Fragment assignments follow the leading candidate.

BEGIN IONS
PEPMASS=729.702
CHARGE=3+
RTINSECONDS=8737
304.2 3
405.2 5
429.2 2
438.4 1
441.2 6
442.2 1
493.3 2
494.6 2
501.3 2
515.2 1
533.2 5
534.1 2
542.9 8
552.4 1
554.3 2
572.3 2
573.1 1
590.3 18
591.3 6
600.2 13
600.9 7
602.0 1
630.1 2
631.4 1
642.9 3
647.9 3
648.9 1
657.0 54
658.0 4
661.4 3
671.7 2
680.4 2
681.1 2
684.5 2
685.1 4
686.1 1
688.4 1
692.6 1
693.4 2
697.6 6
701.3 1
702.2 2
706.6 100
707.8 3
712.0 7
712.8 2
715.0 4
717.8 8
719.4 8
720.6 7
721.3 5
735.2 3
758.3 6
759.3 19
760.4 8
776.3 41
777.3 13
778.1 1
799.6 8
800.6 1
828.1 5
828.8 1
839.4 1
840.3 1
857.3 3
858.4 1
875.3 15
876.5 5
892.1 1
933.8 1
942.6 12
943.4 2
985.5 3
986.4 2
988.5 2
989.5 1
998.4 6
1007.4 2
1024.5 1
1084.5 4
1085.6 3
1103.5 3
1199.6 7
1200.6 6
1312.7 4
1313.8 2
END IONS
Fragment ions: y2 +ER 304.2 | y3 +T 405.2 | y4 +Q 533.2 | y5 +G 590.3 | y6 +E 719.4 | y7 +G 776.3 | y8 +V 875.3 | y10 +DI 1103.5 | y13^2 +PEV 715.0 | b5 759.3 | b7 +PE 985.5 | b8 +V 1084.5 | b9 +D 1199.6 | b9^2 600.2 | b10 +I 1312.7 | b10^2 657.0 | b11^2 +V 706.6 | b13^2 +GE 799.6 | b14^2 +G 828.1 | b16^2 +QT 942.6 | y5-H2O 572.3 | y7-H2O 758.3 | y8-H2O 857.3 | b10-H2O^2 647.9 | y4 isotope 534.1 | y5-H2O isotope 573.1 | b5 isotope 760.4 | y7 isotope 777.3 | y8-H2O isotope 858.4 | y8 isotope 876.5 | b7 isotope 986.4 | b8 isotope 1085.6 | b9 isotope 1200.6 | b10 isotope 1313.8
First choice: [TMT6plex]-SAIEEPEVDIVGEGQTER - near certain
Calculated mass: 2186.0906 Da
Matched intensity: 73%

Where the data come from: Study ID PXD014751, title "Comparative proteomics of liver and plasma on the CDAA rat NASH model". The sample was sourced from Rattus norvegicus. Sample details: strain: Han Wistar (RjHan:WI); time: 12 weeks on diet; diet: CDAA and CSAA animals mixed in one TMT plex. Protein cleavage by trypsin. Instrument: Orbitrap Fusion Lumos, CID. Low-resolution MS/MS; allow 0.5 m/z on fragment masses.